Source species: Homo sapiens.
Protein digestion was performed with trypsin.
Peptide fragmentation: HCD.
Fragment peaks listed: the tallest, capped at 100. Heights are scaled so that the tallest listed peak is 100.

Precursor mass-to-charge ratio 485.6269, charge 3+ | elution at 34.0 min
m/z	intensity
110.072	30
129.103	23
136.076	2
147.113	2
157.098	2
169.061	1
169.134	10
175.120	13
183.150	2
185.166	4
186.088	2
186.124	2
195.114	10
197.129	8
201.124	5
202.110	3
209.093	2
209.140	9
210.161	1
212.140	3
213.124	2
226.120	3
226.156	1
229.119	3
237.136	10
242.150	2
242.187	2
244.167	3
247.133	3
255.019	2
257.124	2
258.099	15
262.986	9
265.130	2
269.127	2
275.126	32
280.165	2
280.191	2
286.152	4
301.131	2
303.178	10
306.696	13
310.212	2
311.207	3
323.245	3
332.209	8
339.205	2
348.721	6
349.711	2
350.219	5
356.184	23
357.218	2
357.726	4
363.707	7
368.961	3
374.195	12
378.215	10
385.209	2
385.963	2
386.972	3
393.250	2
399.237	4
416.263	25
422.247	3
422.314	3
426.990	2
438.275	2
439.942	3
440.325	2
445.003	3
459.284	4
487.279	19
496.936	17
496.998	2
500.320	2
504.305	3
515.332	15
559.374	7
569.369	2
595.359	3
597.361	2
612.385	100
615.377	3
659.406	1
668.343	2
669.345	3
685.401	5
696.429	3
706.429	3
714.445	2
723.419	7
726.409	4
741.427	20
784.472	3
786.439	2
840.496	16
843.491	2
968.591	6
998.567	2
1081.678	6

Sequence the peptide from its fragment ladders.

The precursor at m/z 485.6269, charge 3+, has a neutral mass of 1453.859 Da.

y series, C-terminal end first, starting from the mass of water plus a proton (19.018):
y1 175.120: +156.102 = R
y2 303.178: +128.058 = Q
y3 416.263: +113.085 = L/I
y4 515.332: +99.069 = V
y5 612.385: +97.053 = P
y6 741.427: +129.042 = E
y7 840.496: +99.069 = V
y8 968.591: +128.095 = K
y9 1081.678: +113.087 = L/I
Taking the last y ion from MH+ leaves 373.19 = an unassigned stretch

b series read N-terminus first; origin at a proton (1.007):
b2 275.126: +274.119 = a gap consistent with H + H
b3 374.195: +99.069 = V
b4 487.279: +113.084 = L/I
b5 615.377: +128.098 = K
b6 714.445: +99.068 = V
b7 843.491: +129.046 = E

From these steps alone: [274.119 Da]VLKVEPVLQR. Leu and Ile weigh the same, so both are written L.

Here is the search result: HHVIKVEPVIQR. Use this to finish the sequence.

The gap of 274.119 is HH, calculated 274.118.
The whole peptide comes to 1453.852 Da, against 1453.859 measured.

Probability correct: 99%
Annotation: 110.072: immonium H, 169.134: int PV-CO, 175.120: y1, 197.129: int PV, 201.124: int VE-CO, 209.140: int HV-CO, 229.119: int VE, 237.136: int HV, 242.150: int IQ, 242.187: int IK, 247.133: a2, 275.126: b2, 286.152: y2-NH3, 303.178: y2, 306.696: y5 2+, 310.212: int PVI, 348.721: b6-H2O 2+, 350.219: int HVI, 356.184: b3-H2O, 357.726: b6 2+, 374.195: b3, 399.237: y3-NH3, 416.263: y3, 422.247: b7 2+, 438.275: int PVIQ, 439.942: y11 3+, 440.325: int VIKV, 459.284: a4, 487.279: b4, 515.332: y4, 595.359: y5-NH3, 597.361: b5-H2O, 612.385: y5, 615.377: b5, 659.406: y11 2+, 696.429: b6-H2O, 714.445: b6, 723.419: y6-H2O, 741.427: y6, 840.496: y7, 843.491: b7, 968.591: y8, 1081.678: y9